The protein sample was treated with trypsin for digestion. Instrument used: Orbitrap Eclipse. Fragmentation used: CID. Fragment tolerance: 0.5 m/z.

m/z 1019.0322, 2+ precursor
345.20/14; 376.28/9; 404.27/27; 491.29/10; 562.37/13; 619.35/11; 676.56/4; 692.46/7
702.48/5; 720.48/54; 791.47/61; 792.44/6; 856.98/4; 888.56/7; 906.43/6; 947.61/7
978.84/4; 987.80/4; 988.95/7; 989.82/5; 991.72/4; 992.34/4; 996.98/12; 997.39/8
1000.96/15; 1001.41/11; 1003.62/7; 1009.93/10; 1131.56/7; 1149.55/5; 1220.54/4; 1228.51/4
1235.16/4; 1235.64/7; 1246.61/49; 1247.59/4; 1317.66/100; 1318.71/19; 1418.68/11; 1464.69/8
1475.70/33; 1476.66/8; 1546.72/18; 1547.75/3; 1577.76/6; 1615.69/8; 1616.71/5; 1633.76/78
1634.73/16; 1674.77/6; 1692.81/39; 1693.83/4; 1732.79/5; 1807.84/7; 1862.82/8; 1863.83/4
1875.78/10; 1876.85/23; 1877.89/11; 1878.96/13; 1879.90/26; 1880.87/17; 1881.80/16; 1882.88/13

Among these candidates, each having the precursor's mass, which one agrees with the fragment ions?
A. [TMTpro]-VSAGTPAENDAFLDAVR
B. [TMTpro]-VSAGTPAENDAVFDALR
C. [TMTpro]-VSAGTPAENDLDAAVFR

Option: A; peptide: [TMTpro]-VSAGTPAENDAFLDAVR.

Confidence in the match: near certain, 99%
Fragment assignments: 345.20 -> y3, 376.28 -> a1, 404.27 -> b1, 491.29 -> b2, 562.37 -> b3, 619.35 -> b4, 692.46 -> a5, 720.48 -> y6 or b5, 791.47 -> y7, 792.44 -> y7 isotope, 888.56 -> b7, 906.43 -> y8, 1003.62 -> y9-NH3, 1009.93 -> parent-H2O(2+), 1149.55 -> y10, 1220.54 -> y11, 1228.51 -> b10-H2O, 1246.61 -> b10, 1247.59 -> b10 isotope, 1317.66 -> y12, 1318.71 -> y12 isotope, 1418.68 -> y13, 1464.69 -> b12, 1475.70 -> y14, 1476.66 -> y14 isotope, 1546.72 -> y15, 1547.75 -> y15 isotope, 1577.76 -> b13, 1615.69 -> y16-H2O, 1633.76 -> y16, 1634.73 -> y16 isotope, 1674.77 -> b14-H2O, 1692.81 -> b14, 1693.83 -> b14 isotope, 1862.82 -> b16, 1863.83 -> b16 isotope